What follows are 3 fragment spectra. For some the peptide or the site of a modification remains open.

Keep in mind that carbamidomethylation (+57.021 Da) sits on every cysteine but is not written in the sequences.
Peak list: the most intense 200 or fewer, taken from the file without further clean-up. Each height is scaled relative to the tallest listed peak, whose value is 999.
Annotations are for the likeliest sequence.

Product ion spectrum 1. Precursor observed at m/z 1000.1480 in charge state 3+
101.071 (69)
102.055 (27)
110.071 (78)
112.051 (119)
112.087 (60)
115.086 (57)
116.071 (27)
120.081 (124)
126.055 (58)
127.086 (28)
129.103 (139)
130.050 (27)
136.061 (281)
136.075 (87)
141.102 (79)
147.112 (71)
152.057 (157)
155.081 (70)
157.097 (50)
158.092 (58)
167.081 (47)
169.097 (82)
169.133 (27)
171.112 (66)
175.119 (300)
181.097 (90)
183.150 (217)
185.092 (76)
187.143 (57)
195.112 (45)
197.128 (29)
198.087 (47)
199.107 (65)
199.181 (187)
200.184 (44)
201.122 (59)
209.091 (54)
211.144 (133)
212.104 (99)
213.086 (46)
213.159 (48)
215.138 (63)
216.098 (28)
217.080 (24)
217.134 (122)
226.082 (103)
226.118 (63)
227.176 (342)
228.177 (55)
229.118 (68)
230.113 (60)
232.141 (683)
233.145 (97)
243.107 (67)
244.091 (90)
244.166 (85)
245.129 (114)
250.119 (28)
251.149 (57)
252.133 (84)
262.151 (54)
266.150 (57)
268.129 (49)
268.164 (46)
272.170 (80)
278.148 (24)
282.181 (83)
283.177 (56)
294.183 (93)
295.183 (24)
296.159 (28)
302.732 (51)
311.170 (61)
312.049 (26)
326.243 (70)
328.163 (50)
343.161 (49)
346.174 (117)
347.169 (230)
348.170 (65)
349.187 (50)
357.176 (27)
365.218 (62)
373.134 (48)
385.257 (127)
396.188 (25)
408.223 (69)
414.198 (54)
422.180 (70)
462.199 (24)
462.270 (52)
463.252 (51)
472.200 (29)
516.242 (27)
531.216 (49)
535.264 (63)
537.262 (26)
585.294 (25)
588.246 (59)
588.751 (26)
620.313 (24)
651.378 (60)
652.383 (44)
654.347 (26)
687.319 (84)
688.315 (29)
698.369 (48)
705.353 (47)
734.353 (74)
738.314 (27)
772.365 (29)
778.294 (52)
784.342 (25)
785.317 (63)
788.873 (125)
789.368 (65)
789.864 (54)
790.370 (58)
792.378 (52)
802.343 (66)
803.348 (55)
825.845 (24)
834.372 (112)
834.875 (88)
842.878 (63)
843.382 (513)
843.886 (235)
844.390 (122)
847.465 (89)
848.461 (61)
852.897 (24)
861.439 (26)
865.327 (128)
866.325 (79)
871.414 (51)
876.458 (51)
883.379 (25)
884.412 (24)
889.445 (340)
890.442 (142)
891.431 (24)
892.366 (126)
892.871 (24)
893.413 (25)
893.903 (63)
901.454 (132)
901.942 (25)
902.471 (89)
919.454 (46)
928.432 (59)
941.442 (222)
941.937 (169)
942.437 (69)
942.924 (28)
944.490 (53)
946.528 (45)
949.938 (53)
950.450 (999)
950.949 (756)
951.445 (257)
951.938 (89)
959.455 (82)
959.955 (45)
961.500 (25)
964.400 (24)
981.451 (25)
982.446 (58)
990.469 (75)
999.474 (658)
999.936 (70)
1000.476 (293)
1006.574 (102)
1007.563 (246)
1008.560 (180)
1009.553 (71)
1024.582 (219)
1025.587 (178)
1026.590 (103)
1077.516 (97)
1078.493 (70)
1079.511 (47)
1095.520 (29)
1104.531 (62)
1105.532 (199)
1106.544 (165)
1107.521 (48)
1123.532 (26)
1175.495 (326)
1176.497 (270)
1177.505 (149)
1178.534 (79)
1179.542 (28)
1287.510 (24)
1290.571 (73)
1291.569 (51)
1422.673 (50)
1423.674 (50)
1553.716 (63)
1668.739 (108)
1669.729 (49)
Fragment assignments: 101.071 is imm(Q), 116.071 is y2-NH3(2+), 120.081 is imm(F), 129.103 is y1-H2O, 147.112 is y1, 171.112 is b2, 268.164 is b3, 296.159 is y6(2+), 365.218 is b4, 462.270 is b5, 463.252 is y4, 705.353 is y8, 792.378 is y9, 871.414 is y10-H2O, 889.445 is y10, 890.442 is y10+i, 990.469 is y11, 1077.516 is y12, 1079.511 is y23-NH3(2+), 1422.673 is y15, 1423.674 is y15+i
First choice: IGPPPPPS[Phospho]VTN[Deamidated]APTPAPFTSTPSGGGASQTK selected as M+1
Confidence in the match: 35%
Not ruled out: IGPPPPPSVTNAPT[Phospho]PAPFTSTPSGGGASQTK selected as M+2, 20%; IGPPPPPSVTNAPTPAPFT[Phospho]STPSGGGASQTK selected as M+2, 15%; IGPPPPPS[Phospho]VTNAPTPAPFTSTPSGGGASQTK selected as M+2, 5%

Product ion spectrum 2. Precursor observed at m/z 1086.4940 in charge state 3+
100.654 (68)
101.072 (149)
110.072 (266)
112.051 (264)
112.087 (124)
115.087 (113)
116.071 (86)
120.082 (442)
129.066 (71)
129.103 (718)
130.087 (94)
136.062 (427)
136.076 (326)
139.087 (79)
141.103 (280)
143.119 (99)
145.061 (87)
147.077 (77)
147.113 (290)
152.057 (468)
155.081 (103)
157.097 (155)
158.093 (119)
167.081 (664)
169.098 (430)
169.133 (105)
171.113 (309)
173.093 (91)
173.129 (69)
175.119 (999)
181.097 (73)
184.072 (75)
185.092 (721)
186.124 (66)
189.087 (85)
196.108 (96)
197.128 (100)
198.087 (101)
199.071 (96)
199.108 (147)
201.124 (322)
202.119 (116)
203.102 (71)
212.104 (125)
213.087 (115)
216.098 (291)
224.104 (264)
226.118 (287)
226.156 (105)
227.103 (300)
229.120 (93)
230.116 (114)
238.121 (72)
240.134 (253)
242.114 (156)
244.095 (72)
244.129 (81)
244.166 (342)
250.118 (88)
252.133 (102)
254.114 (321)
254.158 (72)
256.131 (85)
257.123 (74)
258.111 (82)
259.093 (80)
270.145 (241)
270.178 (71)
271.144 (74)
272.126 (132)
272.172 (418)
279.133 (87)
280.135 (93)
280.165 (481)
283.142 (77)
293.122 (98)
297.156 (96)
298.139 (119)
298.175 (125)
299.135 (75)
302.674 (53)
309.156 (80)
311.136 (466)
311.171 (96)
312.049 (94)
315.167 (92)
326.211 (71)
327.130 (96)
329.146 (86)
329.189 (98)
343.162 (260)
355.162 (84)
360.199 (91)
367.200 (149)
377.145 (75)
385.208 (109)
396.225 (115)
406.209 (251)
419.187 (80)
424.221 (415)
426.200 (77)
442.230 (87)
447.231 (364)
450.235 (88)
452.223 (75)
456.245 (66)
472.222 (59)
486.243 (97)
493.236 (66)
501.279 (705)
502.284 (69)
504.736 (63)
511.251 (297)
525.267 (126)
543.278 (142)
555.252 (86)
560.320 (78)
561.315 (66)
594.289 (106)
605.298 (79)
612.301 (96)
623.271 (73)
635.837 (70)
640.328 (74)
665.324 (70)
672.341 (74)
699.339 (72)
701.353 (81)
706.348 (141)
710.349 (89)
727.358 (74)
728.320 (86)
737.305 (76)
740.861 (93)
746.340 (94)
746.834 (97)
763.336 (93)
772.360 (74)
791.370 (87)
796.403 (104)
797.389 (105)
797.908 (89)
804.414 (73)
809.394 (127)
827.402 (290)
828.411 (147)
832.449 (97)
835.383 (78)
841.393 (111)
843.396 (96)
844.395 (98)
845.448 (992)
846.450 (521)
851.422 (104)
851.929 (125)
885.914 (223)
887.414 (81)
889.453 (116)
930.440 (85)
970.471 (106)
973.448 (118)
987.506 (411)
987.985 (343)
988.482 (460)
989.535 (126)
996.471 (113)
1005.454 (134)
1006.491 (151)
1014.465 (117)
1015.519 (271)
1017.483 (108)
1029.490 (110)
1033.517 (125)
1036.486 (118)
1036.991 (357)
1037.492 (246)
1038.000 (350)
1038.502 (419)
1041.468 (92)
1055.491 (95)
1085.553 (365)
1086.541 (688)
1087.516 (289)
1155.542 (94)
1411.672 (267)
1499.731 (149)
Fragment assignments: 101.072 is imm(Q), 110.072 is imm(H), 112.087 is imm(R-NH3), 145.061 is b2, 158.093 is y1-NH3, 175.119 is y1, 224.104 is b3-H2O, 242.114 is b3, 254.114 is internal SPS-H2O, 272.126 is internal SPS, 280.165 is internal PSL-H2O, 298.175 is internal PSL, 311.136 is b4-H2O, 329.146 is b4, 343.162 is internal PSSA, 360.199 is y3, 385.208 is internal SPSL, 424.221 is b5-H2O, 442.230 is b5, 447.231 is y4, 456.245 is internal PSSAI, 511.251 is b6-H2O, 560.320 is y5, 605.298 is y12-H2O(2+), 612.301 is b7-H2O, 699.339 is b8-H2O, 706.348 is y14(2+), 740.861 is y15-H3PO4(2+), 827.402 is b9-H2O, 828.411 is b9-H2O+i, 845.448 is y8, 846.450 is y8+i, 885.914 is y17-H2O(2+), 1005.454 is y29(3+), 1015.519 is y10-H2O, 1029.490 is b11, 1033.517 is y10, 1411.672 is y14
First choice: GSPSLSTSQPSSAIS[Phospho]PLS[Phospho]PSGHTSPSTLSANR selected as M+2
Confidence in the match: 25%
Not ruled out: GSPSLSTSQPSS[Phospho]AISPLS[Phospho]PSGHTSPSTLSANR selected as M+2, 5%; GSPSLSTSQPSSAISPLS[Phospho]PSGHTS[Phospho]PSTLSANR selected as M+2, 5%; GSPSLSTS[Phospho]QPSSAISPLS[Phospho]PSGHTSPSTLSANR selected as M+2, 5%
The site of the modification is ambiguous.

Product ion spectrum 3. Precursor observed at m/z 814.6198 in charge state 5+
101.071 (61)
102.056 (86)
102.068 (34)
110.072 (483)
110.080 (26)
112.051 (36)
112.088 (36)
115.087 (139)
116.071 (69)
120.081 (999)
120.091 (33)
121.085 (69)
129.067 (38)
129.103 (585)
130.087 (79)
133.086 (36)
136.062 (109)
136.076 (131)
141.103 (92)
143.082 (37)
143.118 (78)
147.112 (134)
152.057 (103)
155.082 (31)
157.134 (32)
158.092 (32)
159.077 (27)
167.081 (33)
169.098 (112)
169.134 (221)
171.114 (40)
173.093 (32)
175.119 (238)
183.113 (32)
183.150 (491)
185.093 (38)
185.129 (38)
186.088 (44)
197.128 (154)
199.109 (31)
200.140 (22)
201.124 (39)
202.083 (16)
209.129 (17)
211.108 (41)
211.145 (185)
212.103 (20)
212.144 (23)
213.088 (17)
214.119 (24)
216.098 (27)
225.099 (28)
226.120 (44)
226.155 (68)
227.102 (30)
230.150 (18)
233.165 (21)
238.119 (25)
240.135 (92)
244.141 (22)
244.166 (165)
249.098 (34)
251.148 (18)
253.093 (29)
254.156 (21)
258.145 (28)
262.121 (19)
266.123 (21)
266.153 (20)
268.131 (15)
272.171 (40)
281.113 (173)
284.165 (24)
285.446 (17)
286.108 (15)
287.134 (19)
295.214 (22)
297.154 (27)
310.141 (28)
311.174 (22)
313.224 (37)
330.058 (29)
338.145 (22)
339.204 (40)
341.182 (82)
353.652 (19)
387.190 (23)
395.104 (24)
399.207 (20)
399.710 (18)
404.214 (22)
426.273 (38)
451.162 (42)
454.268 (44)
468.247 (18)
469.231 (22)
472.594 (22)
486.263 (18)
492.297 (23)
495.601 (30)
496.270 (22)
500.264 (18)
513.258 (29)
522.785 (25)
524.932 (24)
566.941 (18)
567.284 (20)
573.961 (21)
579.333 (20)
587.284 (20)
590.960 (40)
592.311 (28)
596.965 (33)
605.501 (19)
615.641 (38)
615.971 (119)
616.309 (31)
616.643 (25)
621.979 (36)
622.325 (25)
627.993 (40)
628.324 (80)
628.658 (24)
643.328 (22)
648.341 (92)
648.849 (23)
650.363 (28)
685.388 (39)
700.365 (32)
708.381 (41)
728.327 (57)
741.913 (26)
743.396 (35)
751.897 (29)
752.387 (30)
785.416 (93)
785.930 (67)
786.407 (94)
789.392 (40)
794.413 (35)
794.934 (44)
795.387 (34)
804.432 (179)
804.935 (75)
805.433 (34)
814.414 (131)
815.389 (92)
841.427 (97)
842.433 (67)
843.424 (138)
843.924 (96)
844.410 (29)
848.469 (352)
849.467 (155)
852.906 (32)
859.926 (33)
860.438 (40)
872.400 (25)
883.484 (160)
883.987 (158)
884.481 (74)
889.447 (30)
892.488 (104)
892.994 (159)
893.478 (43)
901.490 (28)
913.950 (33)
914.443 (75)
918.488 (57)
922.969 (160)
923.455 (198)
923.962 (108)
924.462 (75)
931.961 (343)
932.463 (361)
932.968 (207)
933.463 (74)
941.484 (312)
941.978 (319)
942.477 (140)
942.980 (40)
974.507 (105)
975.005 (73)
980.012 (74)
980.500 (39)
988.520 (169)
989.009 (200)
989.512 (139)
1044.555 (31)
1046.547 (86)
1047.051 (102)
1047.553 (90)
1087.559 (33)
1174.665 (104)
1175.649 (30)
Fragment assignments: 101.071 is imm(Q), 102.056 is imm(E), 110.072 is imm(H), 112.088 is imm(R-NH3), 120.081 is imm(F), 121.085 is imm(F)+i, 143.118 is internal GI-CO, 157.134 is internal AI-CO, 158.092 is y1-NH3, 159.077 is internal SA, 171.114 is internal GI, 175.119 is y1, 183.113 is b2-NH3, 183.150 is internal IP-CO, 185.129 is internal AI, 186.088 is internal QG, 197.128 is b4-NH3(2+), 199.109 is internal PT, 200.140 is b2, 201.124 is internal IS, 202.083 is internal NS, 211.145 is internal IP, 216.098 is internal TN, 225.099 is internal HS, 226.120 is internal PQ, 226.155 is internal KP, 230.150 is internal TK, 240.135 is internal SGI-H2O, 258.145 is internal SGI, 295.214 is b3-H2O, 313.224 is b3, 341.182 is internal PVSG, 387.190 is internal ESGI, 454.268 is internal PVSGI, 472.594 is b13(3+), 492.297 is y4, 579.333 is y11-NH3(2+), 627.993 is y18(3+), 628.324 is y18(3+)+i, 628.658 is y18(3+)+2i, 650.363 is y6, 708.381 is b13(2+), 743.396 is b14-NH3(2+), 751.897 is b14(2+), 786.407 is b15-H2O(2+), 843.424 is y16(2+), 843.924 is y16(2+)+i, 848.469 is y8, 849.467 is y8+i, 859.926 is b16(2+), 892.488 is y18-H3PO4(2+), 892.994 is y18-H3PO4(2+)+i, 922.969 is b18-H2O(2+), 923.455 is b18-NH3(2+), 923.962 is b18-NH3(2+)+i, 924.462 is b18-NH3(2+)+2i, 931.961 is b18(2+), 932.463 is b18(2+)+i, 932.968 is b18(2+)+2i, 933.463 is b18(2+)+3i, 941.484 is y18(2+), 941.978 is y18(2+)+i, 942.477 is y18(2+)+2i, 942.980 is y18(2+)+3i, 988.520 is b19(2+), 989.009 is y19-H2O(2+), 989.512 is y19-H2O(2+)+i, 1046.547 is y20(2+), 1047.051 is y20(2+)+i, 1047.553 is y20(2+)+2i, 1174.665 is y11
First choice: KAIPRPQQGHSTNSSESGIPIPVSGISS[Phospho]PTKPTSAFGLR selected as M+2
Confidence in the match: 60%
Not ruled out: KAIPRPQQGHSTNSSESGIPIPVSGIS[Phospho]SPTKPTSAFGLR selected as M+2, 25%; KAIPRPQQGHSTNSSESGIPIPVS[Phospho]GISSPTKPTSAFGLR selected as M+2, 5%
The site of the modification is ambiguous.
Taxon: Neurospora crassa

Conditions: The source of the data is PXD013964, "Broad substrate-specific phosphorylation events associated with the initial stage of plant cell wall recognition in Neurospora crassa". The sample derives from Neurospora crassa. Protease used: trypsin. MS/MS acquired on Q Exactive.